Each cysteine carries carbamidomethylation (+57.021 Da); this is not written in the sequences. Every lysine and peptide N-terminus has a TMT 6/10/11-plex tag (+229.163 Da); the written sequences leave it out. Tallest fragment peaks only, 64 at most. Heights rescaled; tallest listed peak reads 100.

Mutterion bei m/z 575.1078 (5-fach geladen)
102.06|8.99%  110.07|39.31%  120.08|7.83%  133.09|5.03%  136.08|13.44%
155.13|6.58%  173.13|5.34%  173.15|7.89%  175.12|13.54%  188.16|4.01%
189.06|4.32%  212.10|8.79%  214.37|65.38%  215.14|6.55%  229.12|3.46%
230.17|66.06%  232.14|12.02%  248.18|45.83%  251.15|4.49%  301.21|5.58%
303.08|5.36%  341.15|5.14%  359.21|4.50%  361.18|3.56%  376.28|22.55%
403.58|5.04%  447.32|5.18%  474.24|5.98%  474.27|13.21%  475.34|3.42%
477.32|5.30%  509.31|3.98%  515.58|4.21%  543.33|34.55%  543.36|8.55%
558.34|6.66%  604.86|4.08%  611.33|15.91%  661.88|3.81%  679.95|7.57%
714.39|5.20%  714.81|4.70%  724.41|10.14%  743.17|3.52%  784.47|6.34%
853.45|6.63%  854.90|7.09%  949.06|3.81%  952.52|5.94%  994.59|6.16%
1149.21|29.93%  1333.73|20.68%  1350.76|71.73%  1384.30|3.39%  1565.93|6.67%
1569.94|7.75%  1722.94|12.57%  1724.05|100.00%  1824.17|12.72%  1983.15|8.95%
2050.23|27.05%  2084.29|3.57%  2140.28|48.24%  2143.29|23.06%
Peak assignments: 102.06 = imm(E) | 110.07 = imm(H) | 136.08 = imm(Y) | 175.12 = y1 | 230.17 = intact tag | 232.14 = y2 | 341.15 = internal PNE | 361.18 = y3 | 474.27 = y4 | 611.33 = y5 | 724.41 = y6 | 853.45 = y7 | 952.52 = y8 | 1333.73 = b8-NH3 | 1350.76 = b8
Hits:
- RKGEGYSNPNEGATVEIHLEGR [90%]
Elemental formula: C117[13C]8H201N35[15N]2O40 | Theoretical neutral mass: 2870.5041 Da | Intensity explained: 33% | Cleavages seen: 9 of 21 | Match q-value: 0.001 | Protein match: Peptidyl-prolyl cis-trans isomerase FKBP5 (FKBP5, Q13451) | Taxon: Homo sapiens | Residues whose order the peaks leave open: R1-N8, P9-T14

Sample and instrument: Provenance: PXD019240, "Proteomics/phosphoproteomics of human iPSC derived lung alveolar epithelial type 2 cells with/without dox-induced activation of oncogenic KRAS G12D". Species sampled: Homo sapiens. Sample conditions: strain: iPSC line with NKX2-1 GFP and SFTPC tdTomato reporters; material: iPSC-derived alveolar epithelial type 2 cells; genotype: doxycycline-inducible KRAS G12D in AAVS1; extract: whole proteome; tmt mix: doxycycline vs vehicle. The protease here was trypsin. Instrument | Q Exactive HF-X. The peak lists were processed by MaxQuant, which moves fragments of known charge to their 1+ m/z.